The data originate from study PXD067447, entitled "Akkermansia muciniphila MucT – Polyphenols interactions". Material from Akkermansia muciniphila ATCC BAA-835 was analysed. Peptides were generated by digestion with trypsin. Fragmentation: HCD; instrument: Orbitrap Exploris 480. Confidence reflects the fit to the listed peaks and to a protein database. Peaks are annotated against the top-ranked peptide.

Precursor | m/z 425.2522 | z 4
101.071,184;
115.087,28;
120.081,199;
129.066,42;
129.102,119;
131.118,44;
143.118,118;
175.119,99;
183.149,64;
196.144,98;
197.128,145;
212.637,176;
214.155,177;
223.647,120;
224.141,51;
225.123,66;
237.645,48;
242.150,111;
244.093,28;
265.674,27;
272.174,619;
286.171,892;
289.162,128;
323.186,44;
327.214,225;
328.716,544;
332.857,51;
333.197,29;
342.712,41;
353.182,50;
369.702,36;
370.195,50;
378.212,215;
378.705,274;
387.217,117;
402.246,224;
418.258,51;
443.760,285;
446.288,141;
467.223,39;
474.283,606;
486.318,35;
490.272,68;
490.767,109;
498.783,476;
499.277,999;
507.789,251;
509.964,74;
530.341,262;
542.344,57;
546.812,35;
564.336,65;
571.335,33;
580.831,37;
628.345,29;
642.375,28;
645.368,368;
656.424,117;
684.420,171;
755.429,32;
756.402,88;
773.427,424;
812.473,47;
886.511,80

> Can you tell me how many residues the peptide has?
Residue count: 14.

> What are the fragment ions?
175.119 (y1 +R), 289.162 (y2 +N), 402.246 (y3 +L), 530.341 (y4 +K), 265.674 (y4^2+), 645.368 (y5 +D), 323.186 (y5^2+), 773.427 (y6 +Q), 387.217 (y6^2+), 886.511 (y7 +I), 443.760 (y7^2+), 507.789 (y8^2+ +Q), 564.336 (y9^2+ +I), 509.964 (y12^3+ +RFP), 327.214 (b3 +GLR), 474.283 (b4 +F), 237.645 (b4^2+), 571.335 (b5 +P), 286.171 (b5^2+), 684.420 (b6 +I), 342.712 (b6^2+), 812.473 (b7 +Q), 628.345 (y5-NH3), 756.402 (y6-NH3), 378.212 (y6-H2O^2+), 378.705 (y6-NH3^2+), 498.783 (y8-H2O^2+), 499.277 (y8-NH3^2+), 143.118 (a2), 446.288 (a4), 656.424 (a6), 214.155 (internal-IQ-CO), 242.150 (internal-IQ), 244.093 (internal-QD), 101.071 (immonium Q), 120.081 (immonium F)

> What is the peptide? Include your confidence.
GLRFPIQIQDKLNR [very high, 99%]

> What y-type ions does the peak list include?
y1, y2, y3, y4, y5, y6, y7, y8, y9 and y12.